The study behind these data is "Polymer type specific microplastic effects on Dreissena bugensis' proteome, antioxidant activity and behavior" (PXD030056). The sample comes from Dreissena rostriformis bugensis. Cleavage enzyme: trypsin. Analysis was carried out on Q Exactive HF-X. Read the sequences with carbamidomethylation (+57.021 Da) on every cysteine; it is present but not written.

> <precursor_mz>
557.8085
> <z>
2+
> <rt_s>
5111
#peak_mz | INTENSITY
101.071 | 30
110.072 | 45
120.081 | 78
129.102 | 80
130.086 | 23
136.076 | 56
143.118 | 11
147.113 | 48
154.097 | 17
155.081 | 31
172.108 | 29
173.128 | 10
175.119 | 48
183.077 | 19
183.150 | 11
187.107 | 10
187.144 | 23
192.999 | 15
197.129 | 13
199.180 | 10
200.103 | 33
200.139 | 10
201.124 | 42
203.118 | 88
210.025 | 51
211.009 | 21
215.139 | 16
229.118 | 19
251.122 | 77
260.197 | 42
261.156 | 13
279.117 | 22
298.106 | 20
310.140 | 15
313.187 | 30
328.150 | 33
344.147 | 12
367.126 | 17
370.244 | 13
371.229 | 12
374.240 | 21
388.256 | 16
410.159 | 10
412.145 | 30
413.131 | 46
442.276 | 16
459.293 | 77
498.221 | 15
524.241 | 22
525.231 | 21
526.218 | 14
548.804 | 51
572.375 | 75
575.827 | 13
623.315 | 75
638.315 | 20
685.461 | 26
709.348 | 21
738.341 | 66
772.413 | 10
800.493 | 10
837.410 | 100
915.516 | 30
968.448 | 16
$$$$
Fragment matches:
- 147.113: y1
- 260.197: y2
- 388.256: y3
- 459.293: y4
- 572.375: y5
- 685.461: y6
- 800.493: y7
- 915.516: y8
- 200.103: b2
- 129.102: y1-H2O
- 130.086: y1-NH3
- 370.244: y3-H2O
- 371.229: y3-NH3
- 183.077: b2-NH3
- 298.106: b3-NH3
- 412.145: b4-H2O
- 413.131: b4-NH3
- 525.231: b5-H2O
- 526.218: b5-NH3
- 638.315: b6-H2O
- 709.348: b7-H2O
- 837.410: b8-H2O
- 101.071: a1
- 172.108: a2
- 548.804: precursor-H2O²⁺
- 313.187: internal IAQ
- 344.147: internal DDI
Putative IDs:
  QADDIIAQLK | 0.99
Mods: none | Calculated mass: 1113.6030 Da | Mass error: -0.5 ppm | Explained intensity: 46% | Bonds covered: 8 of 9 | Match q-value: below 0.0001 | Precursor neutral mass: 1113.602 Da | Stretches of unproven order: Q1-A2